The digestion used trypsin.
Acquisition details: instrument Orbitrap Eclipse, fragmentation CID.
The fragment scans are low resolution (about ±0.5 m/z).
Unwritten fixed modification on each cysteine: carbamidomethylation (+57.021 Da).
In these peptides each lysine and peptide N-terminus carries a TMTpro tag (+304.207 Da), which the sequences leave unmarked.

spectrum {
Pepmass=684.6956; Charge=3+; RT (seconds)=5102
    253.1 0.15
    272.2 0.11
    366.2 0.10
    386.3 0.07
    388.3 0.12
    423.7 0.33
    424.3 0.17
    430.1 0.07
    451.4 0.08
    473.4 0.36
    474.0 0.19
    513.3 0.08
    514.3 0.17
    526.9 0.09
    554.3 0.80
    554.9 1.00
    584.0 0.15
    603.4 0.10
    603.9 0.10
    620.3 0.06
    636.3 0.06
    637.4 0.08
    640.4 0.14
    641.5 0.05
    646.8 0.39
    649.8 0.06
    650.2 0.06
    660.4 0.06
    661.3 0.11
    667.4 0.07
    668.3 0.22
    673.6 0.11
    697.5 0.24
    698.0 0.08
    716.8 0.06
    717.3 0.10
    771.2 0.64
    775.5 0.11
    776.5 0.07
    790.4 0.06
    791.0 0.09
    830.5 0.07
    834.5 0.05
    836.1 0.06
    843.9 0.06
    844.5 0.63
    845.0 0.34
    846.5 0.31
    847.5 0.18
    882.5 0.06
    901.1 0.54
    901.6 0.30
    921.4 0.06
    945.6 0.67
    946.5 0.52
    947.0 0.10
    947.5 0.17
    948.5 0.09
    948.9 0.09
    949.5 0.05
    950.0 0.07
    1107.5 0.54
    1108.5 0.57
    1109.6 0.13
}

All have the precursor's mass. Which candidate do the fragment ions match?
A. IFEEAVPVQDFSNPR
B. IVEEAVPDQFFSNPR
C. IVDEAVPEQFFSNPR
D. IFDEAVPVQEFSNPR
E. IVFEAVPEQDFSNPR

Choice B, IVEEAVPDQFFSNPR. Matched b and y ions stand at 4 for A, 11 for B, 4 for C, 4 for D and 4 for E.

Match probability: 99%
Ion assignments: 272.2 (y2), 386.3 (y3), 473.4 (y4), 620.3 (y5), 1107.5 (y9), 554.3 (y9++), 603.9 (y10++), 775.5 (b4), 388.3 (b4++), 846.5 (b5), 945.6 (b6), 717.3 (b10++), 790.4 (b11++), 603.4 (y5-NH3), 847.5 (b5 M+1), 946.5 (b6 M+1)